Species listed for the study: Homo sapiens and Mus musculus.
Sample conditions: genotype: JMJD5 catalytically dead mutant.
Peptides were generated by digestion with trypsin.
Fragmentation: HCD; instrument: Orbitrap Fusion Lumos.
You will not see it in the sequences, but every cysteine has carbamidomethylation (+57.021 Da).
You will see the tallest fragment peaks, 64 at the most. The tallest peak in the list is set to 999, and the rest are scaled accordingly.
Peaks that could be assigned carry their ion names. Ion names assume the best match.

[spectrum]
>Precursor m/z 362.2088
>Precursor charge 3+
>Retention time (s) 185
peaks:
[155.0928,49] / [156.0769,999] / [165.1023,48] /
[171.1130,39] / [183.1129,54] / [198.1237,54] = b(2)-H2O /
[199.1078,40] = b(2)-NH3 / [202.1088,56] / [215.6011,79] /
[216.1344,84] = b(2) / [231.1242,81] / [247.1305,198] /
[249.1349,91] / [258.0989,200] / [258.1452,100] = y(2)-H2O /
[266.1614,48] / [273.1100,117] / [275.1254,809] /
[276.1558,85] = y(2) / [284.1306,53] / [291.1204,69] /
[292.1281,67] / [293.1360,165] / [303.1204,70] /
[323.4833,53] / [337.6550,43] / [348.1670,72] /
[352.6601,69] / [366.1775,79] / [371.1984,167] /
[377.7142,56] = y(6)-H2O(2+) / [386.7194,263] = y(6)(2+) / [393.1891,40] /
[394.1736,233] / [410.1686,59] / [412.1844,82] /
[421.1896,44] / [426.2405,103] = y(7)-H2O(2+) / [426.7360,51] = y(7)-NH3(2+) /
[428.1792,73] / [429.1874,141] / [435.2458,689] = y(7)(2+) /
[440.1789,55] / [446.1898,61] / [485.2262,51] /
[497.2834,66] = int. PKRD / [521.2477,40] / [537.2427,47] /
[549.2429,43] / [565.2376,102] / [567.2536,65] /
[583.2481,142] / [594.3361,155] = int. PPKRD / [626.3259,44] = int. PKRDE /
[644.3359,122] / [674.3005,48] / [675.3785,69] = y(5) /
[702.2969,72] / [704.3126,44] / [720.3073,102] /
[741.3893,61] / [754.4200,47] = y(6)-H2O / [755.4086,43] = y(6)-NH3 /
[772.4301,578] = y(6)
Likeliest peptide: SKPPKRDEK
Estimated probability: 0.98
Modified residues: none; Formula: C46H81N15O15; Matched intensity: 31%; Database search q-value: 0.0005; Stretches of unproven order: S1-K2, K5-D7, E8-K9